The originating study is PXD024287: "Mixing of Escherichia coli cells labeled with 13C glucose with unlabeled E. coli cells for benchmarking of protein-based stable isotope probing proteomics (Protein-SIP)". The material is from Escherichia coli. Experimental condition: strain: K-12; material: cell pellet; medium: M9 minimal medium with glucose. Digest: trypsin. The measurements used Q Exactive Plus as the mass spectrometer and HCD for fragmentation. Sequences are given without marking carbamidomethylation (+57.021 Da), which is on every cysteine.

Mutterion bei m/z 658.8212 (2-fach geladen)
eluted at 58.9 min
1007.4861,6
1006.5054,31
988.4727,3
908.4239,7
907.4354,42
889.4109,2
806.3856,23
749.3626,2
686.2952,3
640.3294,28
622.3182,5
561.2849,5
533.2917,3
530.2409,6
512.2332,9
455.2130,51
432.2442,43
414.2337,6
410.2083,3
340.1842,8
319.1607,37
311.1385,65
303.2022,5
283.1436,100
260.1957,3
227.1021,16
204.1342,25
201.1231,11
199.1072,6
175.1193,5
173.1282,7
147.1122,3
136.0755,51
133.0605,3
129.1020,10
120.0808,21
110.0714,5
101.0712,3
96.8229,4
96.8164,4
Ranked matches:
- YFVTGTDTEVGK 99%
Elemental formula: C59H89N13O21
Theoretical neutral mass: 1315.6296 Da
Matched intensity: 67%
Source protein: ATP-dependent dethiobiotin synthetase BioD 1 (bioD1, Q8X821)
Protein positions: 5-16
Taxon: Escherichia coli
Identified fragments: a2 283.1436, b2 311.1385, Y immonium 136.0755, y4 432.2442, y9 907.4354, y10 1006.5054, y2 204.1342, y8 806.3856, F immonium 120.0808, VT internal 201.1231, y1-H2O 129.1020, VT-CO internal 173.1282, y4-H2O 414.2337, y3 303.2022, y5 533.2917, y1 147.1122, b3 410.2083, y7 749.3626